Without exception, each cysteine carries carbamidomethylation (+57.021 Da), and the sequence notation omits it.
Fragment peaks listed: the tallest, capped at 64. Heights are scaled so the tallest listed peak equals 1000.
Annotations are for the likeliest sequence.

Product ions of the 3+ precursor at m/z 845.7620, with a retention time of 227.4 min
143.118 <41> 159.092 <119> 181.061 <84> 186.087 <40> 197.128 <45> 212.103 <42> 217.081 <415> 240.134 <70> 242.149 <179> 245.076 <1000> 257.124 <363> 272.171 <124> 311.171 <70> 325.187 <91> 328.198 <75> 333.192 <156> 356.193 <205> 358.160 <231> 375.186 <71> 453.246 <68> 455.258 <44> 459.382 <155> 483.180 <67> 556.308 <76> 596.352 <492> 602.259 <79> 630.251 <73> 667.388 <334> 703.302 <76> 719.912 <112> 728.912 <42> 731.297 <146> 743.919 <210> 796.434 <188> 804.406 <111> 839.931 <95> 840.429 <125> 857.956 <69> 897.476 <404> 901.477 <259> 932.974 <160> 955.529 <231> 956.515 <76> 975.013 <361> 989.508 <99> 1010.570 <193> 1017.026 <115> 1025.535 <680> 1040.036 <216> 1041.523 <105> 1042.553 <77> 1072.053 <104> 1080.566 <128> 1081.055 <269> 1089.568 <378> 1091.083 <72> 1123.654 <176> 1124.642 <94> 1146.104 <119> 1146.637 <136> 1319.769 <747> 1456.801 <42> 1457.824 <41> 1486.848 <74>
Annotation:
  197.128 int(PV)
  212.103 int(NP)
  217.081 a2
  242.149 int(LQ)
  245.076 b2
  272.171 y2
  325.187 int(PLN)
  358.160 b3
  483.180 int(SEEH)
  596.352 y5
  667.388 y6
  719.912 y13-H2O 2+
  728.912 y13 2+
  796.434 y7
  857.956 y15 2+
  897.476 y8
  901.477 y16 2+
  975.013 y17 2+
  1010.570 y9
  1017.026 y18-NH3 2+
  1025.535 y18 2+
  1080.566 y19-H2O 2+
  1081.055 y19-NH3 2+
  1089.568 y19 2+
  1123.654 y10
  1146.104 y20 2+
  1319.769 y12
Candidate: DQ(+0.98)LQTFSEEHPVLLTEAPLNPR - firm, 99%
Molecular formula: C112H175N29O38
Calculated mass: 2534.2653 Da
Mass error: -0.4 ppm
Share of listed intensity explained: 64%
Cleavages seen: 15 of 21
Measured neutral mass: 2534.264 Da

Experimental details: The sample is from Homo sapiens. Recorded for this sample: strain: U2OS; material: whole cell lysate; method: SILAC (light vs heavy arginine), Q Exactive Top10 DDA. Digestion enzyme: trypsin. Fragmented by HCD.